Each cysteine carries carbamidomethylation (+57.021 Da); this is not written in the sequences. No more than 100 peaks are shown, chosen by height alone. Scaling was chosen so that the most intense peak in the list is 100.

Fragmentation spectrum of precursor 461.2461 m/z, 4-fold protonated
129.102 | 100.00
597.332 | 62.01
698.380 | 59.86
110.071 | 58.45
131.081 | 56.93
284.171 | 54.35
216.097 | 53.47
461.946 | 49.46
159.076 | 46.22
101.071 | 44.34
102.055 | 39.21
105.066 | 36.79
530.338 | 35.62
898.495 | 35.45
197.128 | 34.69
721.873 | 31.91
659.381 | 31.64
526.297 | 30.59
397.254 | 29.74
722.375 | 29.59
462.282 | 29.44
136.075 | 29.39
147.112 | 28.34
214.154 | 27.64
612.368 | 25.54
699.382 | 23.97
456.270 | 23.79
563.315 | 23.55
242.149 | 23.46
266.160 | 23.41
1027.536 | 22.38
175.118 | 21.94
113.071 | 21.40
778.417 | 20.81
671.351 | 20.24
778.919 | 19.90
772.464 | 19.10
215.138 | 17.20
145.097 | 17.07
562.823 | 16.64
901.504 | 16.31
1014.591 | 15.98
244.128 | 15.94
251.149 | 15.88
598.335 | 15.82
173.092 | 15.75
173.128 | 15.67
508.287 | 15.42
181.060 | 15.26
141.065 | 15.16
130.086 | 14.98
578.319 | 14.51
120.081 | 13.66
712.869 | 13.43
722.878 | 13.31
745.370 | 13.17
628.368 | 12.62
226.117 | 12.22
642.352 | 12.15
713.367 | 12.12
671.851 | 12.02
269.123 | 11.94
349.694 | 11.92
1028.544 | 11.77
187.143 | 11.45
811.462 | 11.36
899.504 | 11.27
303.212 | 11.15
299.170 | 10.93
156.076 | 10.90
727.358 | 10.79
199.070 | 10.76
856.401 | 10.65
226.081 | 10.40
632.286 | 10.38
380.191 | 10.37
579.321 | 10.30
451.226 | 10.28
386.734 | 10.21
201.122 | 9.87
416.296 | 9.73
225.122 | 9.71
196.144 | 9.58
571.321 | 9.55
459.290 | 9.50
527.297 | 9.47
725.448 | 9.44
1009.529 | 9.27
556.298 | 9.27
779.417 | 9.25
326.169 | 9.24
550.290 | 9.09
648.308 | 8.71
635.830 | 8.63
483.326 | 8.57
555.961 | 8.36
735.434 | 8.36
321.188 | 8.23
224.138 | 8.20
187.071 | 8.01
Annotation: 147.11 y1 +K; 284.17 y2 +H; 397.25 y3 +L; 526.30 y4 +E; 597.33 y5 +A; 299.17 y5++; 698.38 y6 +T; 349.69 y6++; 811.46 y7 +L; 898.50 y8 +S; 1027.54 y9 +E; 578.32 y10++ +K; 635.83 y11++ +D; 671.35 y12++ +A; 721.87 y13++ +T; 778.42 y14++ +L; 159.08 b2 +AS; 129.10 y1-H2O; 130.09 y1-NH3; 266.16 y2-H2O; 508.29 y4-H2O; 1009.53 y9-H2O; 712.87 y13-H2O++; 141.07 b2-H2O; 269.12 b3-H2O; 131.08 a2; 380.19 internal-ELH; 451.23 internal-AELH; 101.07 immonium Q; 102.06 immonium E; 110.07 immonium H; 527.30 y4 M+1; 598.34 y5 M+1; 671.85 y12++ M+1; 699.38 y6 M+1; 713.37 y13-H2O++ M+1; 722.38 y13++ M+1; 722.88 y13++ M+2; 778.92 y14++ M+1; 779.42 y14++ M+2; 899.50 y8 M+1; 1028.54 y9 M+1
Likeliest peptide: ASQLTADKESLTAELHK
Confidence: 99%
Formula: C78H132N22O29
Monoisotopic mass: 1840.9531 Da
Matched intensity: 53%
Bond coverage: 15 of 16
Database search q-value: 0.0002
Order not shown by the fragments: A1-S2
Likely co-fragmented peptide: KLQLEIENLKR [z=3] - 175.12 y1; 303.21 y2; 416.30 y3; 483.33 b4; 530.34 y4; 612.37 b5; 659.38 y5; 725.45 b6; 772.46 y6; 901.50 y7; 1014.59 y8

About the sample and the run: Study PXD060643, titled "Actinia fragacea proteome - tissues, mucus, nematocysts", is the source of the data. Sample origin: Actinia fragacea. Sample details: extract: SDT buffer protein extract, trypsin digest. Protein cleavage by trypsin. What were the spectra measured on? Q Exactive HF.